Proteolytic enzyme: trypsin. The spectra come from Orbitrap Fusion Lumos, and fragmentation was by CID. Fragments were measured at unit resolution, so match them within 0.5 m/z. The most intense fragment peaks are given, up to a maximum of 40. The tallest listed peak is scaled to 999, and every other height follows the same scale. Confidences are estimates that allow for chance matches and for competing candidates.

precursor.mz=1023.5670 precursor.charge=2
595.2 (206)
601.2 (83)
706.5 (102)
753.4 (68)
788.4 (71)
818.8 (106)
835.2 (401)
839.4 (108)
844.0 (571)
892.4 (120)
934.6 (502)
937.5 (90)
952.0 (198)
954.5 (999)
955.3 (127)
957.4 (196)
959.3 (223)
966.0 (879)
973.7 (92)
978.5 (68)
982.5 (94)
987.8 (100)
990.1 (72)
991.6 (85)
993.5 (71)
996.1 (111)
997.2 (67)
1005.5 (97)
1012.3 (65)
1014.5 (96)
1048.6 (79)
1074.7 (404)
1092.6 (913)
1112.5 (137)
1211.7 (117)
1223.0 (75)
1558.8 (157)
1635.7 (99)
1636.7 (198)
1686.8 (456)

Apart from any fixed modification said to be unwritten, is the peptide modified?
Yes. To be listed: a TMT 6/10/11-plex tag on the N-terminus.

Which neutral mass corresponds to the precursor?
2045.119 Da, from (m/z − 1.00728) × 2.

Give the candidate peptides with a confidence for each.
[TMT6plex]-LHIIEVGTPPTGNQPFP
Reliability: secure, 99%

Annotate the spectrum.
954.5: y9, 1092.6: b8, 966.0: b16(2+), 844.0: b14(2+), 934.6: b6, 1686.8: b14, 1074.7: b8-H2O, 835.2: b5 or b14-H2O(2+), 1558.8: b13, 1112.5: y11, 955.3: y9 13C, 892.4: b15(2+), 1211.7: y12, 839.4: y8-H2O, 706.5: b4, 1014.5: precursor-H2O(2+), 973.7: b7-H2O, 937.5: y9-NH3, 991.6: b7

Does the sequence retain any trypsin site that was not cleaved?
None.

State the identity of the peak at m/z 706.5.
The peak at m/z 706.5 is assigned to b4, which represents the first 4 residues (LHII), charge 1+.

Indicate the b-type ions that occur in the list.
b4, b6, b7, b8, b13, b14, b15 and b16.